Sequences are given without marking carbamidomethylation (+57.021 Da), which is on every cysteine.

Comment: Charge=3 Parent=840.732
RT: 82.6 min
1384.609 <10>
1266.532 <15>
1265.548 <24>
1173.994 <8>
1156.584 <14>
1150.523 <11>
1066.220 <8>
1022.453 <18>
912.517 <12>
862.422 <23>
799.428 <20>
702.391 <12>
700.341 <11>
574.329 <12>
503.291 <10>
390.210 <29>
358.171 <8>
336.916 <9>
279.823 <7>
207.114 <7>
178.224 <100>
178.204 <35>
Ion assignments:
m/z 390.210: y3
m/z 503.291: y4
m/z 574.329: y5
m/z 702.391: y6
m/z 799.428: b6
m/z 862.422: y7
m/z 912.517: b7
m/z 1022.453: y8
m/z 1150.523: y9
m/z 1156.584: b9
m/z 1265.548: y10
What it could be:
  K[GG]TLDQVLEDVDQCCQALSQR (very high)
Formula: C101H170N32O39S2 | Calculated mass: 2519.1744 Da | Matched intensity: 46% | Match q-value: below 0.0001 | Protein match: Metaxin-2 (MTX2, O75431) | Location: 177-196 | Taxon: Homo sapiens | Neutral mass: 2519.174 Da | Residues whose order the peaks leave open: K1-V6, E8-D9, S18-R20

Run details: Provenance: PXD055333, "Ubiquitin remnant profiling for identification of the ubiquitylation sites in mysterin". The sample originates from Homo sapiens. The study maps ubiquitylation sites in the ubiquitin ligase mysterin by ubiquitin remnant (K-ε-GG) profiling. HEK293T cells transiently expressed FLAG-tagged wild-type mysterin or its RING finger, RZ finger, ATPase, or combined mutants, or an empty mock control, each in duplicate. Sample conditions: strain: HEK293T; material: cells; genotype: mysterin RING finger mutant (H4014N) overexpression; extract: K-ε-GG ubiquitin remnant peptide enrichment. Digestion protease: trypsin. Setup: Orbitrap Fusion Lumos, HCD.